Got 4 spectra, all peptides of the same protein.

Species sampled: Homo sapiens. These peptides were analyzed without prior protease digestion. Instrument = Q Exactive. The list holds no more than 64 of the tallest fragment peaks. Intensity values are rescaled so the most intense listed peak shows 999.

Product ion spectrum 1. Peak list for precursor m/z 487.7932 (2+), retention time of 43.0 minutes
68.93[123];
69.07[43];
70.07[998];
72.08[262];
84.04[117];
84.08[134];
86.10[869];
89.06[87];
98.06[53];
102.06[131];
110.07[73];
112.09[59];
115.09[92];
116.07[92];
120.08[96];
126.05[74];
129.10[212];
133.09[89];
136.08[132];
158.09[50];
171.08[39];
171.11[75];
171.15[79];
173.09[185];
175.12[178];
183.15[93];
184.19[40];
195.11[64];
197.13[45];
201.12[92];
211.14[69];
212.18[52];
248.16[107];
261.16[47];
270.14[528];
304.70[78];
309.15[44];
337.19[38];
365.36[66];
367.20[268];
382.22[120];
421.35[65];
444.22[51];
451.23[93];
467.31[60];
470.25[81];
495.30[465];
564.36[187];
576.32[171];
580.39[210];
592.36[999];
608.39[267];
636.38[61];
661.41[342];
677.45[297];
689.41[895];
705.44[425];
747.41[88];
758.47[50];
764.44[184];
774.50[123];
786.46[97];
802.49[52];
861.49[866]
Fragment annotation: 173.09: y2 | 270.14: y3 | 367.20: y4 | 636.38: y6 | 764.44: y7 | 861.49: y8 | 211.14: b2 | 495.30: b4 | 248.16: b4++ | 608.39: b5 | 304.70: b5++ | 705.44: b6 | 802.49: b7 | 747.41: y7-NH3 | 183.15: a2 | 467.31: a4 | 580.39: a5 | 677.45: a6 | 774.50: a7 | 195.11: int(PP) | 382.22: int(PQR) | 592.36: int(PQRLP) | 689.41: int(PQRLPP) | 70.07: immonium P | 84.04: immonium Q-NH3 | 86.10: immonium L/I | 112.09: immonium R-NH3
Peptide matches:
  IPQRLPPPG | 0.99

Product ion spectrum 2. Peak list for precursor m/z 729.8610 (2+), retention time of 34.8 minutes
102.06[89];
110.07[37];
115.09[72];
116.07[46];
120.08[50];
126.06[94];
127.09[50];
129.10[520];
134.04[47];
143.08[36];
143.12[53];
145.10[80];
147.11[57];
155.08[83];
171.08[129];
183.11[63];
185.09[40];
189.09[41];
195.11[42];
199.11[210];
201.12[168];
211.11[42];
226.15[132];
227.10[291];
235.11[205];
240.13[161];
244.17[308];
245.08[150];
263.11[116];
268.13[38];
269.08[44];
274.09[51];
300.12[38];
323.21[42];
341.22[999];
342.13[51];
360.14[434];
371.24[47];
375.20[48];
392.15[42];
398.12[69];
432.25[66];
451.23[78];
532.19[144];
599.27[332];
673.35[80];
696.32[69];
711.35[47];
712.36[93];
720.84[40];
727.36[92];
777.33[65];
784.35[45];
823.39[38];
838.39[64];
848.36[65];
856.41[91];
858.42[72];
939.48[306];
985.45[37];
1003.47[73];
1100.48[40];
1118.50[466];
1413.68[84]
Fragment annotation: 147.11: y1 | 244.17: y2 | 341.22: y3 | 939.48: y8 | 392.15: b3 | 1003.47: b8 | 1118.50: b9 | 129.10: y1-H2O | 226.15: y2-H2O | 323.21: y3-H2O | 696.32: y6-H2O | 1100.48: b9-H2O | 235.11: a2 | 195.11: int(PP) | 245.08: int(ED) | 342.13: int(EDP) | 599.27: int(PKEED) | 102.06: immonium E | 120.08: immonium F
Peptide matches:
  DFEKPKEEDPPK | 0.99

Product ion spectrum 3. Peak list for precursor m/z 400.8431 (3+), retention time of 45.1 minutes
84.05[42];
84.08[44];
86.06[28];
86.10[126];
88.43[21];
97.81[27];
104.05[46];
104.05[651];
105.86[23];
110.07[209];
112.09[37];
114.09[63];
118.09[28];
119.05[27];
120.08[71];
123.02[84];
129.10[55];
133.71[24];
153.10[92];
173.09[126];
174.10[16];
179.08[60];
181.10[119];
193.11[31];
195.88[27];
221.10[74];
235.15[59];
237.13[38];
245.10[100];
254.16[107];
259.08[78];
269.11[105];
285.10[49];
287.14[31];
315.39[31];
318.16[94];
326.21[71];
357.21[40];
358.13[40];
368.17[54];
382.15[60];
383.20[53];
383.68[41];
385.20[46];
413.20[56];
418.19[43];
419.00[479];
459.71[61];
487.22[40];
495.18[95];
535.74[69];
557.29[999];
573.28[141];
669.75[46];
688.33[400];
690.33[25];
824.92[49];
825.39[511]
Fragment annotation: 173.09: y2 | 557.29: y5 | 688.33: y6 | 825.39: y7 | 413.20: y7++ | 245.10: b2 | 181.10: b2-CH4SO | 358.13: b3-H2O | 495.18: b4-H2O | 254.16: int(PR) | 269.11: int(MH) | 385.20: int(MPR) | 104.05: immonium M | 110.07: immonium H | 112.09: immonium R-NH3 | 174.10: y2 isotope
Peptide matches:
  M[+15.9949]PMHMPRMPG | 0.95

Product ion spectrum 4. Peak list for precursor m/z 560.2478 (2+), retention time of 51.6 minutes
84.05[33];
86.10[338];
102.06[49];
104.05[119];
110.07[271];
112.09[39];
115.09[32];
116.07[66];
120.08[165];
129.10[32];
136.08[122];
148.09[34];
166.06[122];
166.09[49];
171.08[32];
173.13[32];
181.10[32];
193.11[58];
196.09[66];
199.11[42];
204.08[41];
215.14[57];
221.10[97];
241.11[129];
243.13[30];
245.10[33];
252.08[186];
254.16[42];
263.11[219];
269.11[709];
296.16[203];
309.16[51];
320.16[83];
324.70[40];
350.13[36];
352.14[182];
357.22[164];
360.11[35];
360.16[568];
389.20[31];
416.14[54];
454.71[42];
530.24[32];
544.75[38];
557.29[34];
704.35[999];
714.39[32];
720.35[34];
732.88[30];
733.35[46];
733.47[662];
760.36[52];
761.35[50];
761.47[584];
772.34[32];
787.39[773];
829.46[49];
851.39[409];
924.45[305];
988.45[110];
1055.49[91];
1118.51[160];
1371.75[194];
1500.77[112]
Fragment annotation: 166.09: y1 | 320.16: y3 | 704.35: y6 | 851.39: y7 | 988.45: y8 | 269.11: b2 | 416.14: b3 | 787.39: y7-CH4SO | 924.45: y8-CH4SO | 352.14: b3-CH4SO | 241.11: a2 | 104.05: immonium M | 110.07: immonium H | 112.09: immonium R-NH3 | 120.08: immonium F
Peptide matches:
  MHM[+15.9949]PRMPGF | 0.99

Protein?
Enamelin (ENAM, Q9NRM1).

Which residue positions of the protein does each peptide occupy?
MPMHMPRMPG (40-49), MHMPRMPGF (42-50), IPQRLPPPG (176-184), DFEKPKEEDPPK (223-234).

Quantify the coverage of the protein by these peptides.
Coverage: 32 of 1142 residues, 3%.